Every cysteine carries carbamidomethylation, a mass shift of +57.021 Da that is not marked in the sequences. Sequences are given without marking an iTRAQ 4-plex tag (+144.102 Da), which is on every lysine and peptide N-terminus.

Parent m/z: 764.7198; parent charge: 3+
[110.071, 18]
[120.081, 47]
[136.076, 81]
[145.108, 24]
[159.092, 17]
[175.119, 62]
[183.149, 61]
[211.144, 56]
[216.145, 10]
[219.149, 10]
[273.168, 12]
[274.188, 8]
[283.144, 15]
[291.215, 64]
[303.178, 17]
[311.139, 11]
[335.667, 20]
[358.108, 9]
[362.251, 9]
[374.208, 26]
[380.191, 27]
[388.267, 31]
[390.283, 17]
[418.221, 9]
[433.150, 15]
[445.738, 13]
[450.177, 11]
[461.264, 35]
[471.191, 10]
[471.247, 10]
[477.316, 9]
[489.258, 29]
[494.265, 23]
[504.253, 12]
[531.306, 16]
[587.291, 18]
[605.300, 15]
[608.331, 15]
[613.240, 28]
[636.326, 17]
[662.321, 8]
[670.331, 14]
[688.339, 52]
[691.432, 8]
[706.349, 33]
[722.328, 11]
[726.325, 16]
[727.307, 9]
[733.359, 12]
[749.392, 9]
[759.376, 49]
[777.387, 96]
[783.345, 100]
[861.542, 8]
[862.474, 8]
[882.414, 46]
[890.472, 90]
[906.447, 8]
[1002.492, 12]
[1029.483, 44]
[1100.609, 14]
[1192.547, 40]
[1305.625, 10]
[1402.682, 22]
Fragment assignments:
m/z 175.119: y1
m/z 450.177: y3
m/z 613.240: y4
m/z 726.325: y5
m/z 783.345: y6
m/z 882.414: y7
m/z 1029.483: y8
m/z 1192.547: y9
m/z 1305.625: y10
m/z 1402.682: y11
m/z 273.168: b1
m/z 504.253: b4
m/z 605.300: b5
m/z 706.349: b6
m/z 777.387: b7
m/z 890.472: b8
m/z 1100.609: b10
m/z 433.150: y3-NH3
m/z 587.291: b5-H2O
m/z 688.339: b6-H2O
m/z 759.376: b7-H2O
m/z 749.392: a7
m/z 862.474: a8
m/z 183.149: internal-LP-CO
m/z 211.144: internal-LP
m/z 283.144: internal-YF-CO
m/z 311.139: internal-YF
m/z 374.208: internal-PLY
m/z 120.081: F immonium
m/z 136.076: Y immonium
m/z 145.108: cleaved tag
Top candidate: QSGSTTALPLYFVGLYCDR
Estimated confidence: secure
Mods: only the fixed ones
Formula: C100[13C]3H158N25[15N]O31S
Theoretical neutral mass: 2291.1378 Da
Precursor error: -0.1 ppm
Cleavages seen: 15 of 18
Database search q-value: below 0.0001
Order not shown by the fragments: S2-S4, C17-D18

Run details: The sample analysed here came from Mus musculus. Conditions of this sample: material: sperm; itraq mix: Cmtm4 knockout and wild type. Proteolysis was carried out with trypsin. The instrument in this experiment was Q Exactive.